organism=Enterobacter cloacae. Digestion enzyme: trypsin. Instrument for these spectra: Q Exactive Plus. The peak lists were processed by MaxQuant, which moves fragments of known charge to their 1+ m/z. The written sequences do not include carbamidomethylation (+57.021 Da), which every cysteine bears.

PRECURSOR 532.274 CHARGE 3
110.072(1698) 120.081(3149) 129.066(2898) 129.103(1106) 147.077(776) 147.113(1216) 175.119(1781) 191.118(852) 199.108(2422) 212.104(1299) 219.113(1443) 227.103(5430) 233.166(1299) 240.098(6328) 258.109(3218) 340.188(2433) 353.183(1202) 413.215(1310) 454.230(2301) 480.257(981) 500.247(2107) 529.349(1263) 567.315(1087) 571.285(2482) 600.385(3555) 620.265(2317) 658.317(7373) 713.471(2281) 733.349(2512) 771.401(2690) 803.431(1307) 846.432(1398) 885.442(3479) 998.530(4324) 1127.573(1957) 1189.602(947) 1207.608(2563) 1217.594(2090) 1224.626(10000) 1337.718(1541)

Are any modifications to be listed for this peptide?
Negative.

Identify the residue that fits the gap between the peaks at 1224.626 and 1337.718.
The residue matching the gap of 113.092 is leucine or isoleucine (L/I), residue mass 113.084.

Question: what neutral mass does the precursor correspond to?
With 1.00728 as the proton mass, (m/z − 1.00728) × 3 = 1593.800 Da.

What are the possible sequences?
EQLPELNLSASHEK
Assignment confidence: secure

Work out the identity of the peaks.
- 1224.626: y11
- 658.317: y6
- 240.098: b2-H2O
- 227.103: int. PE
- 998.530: y9
- 885.442: y8
- 258.109: b2
- 771.401: y7
- 1207.608: y11-NH3
- 571.285: y5
- 340.188: int. LPE
- 199.108: int. PE-CO
- 454.230: int. PELN
- 500.247: y4
- 1127.573: y10
- 110.072: imm(H)
- 1337.718: y12
- 413.215: y3
- 147.113: y1
- 353.183: b3-H2O
- 129.103: y1-H2O
- 567.315: int. PELNL

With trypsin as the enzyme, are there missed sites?
No missed sites.

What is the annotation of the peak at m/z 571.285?
m/z 571.285 is y5: the last 5 residues (ASHEK), charge 1+.

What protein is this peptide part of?
Uncharacterized protein (HWQ14_13480, A0A7H8UFJ9), residues 288 to 301.